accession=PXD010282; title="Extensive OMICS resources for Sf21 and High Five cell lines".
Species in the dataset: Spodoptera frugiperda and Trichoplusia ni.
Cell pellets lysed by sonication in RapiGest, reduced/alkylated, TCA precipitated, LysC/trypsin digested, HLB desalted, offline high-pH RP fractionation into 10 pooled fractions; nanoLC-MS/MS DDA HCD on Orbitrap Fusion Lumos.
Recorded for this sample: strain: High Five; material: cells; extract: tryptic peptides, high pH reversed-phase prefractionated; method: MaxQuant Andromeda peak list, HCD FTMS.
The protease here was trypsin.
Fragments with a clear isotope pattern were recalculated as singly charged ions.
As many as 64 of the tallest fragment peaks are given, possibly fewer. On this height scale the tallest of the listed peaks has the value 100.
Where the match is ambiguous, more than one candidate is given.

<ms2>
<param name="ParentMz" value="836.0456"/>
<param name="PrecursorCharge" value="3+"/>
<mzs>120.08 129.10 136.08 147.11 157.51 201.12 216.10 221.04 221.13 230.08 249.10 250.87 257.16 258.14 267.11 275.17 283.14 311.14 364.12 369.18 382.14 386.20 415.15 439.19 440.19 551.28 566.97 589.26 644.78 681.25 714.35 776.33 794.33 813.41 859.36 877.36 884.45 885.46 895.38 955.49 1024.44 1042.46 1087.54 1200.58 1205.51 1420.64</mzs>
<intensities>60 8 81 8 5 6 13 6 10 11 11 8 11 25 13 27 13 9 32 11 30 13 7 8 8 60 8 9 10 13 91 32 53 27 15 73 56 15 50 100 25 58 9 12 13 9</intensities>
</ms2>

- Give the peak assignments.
  immonium F at 120.08, y1-H2O at 129.10, immonium Y at 136.08, y1 at 147.11, TN internal at 216.10, b2-H2O at 249.10, y2-H2O at 257.16, y2-NH3 at 258.14, b2 at 267.11, y2 at 275.17, FY-CO internal at 283.14, FY internal at 311.14, b3-H2O at 364.12, b3 at 382.14, y3-H2O at 386.20, DPSD internal at 415.15, b8-H2O 2+ at 439.19, y4 at 551.28, b11-H2O 2+ at 644.78, b6 at 681.25, y5 at 714.35, b13 2+ at 776.33, b7 at 794.33, y6 at 813.41, b8-H2O at 877.36, y7 at 884.45, b8 at 895.38, y8 at 955.49, b9-H2O at 1024.44, b9 at 1042.46, y10 at 1200.58, b10 at 1205.51

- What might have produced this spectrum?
  EHDPSDITFYTNMAAVYFEQK
Posterior probability: 99%
Close rivals: none in contention

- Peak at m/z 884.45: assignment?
  m/z 884.45 is labelled y7, which refers to the last 7 residues (AVYFEQK), charge 1+.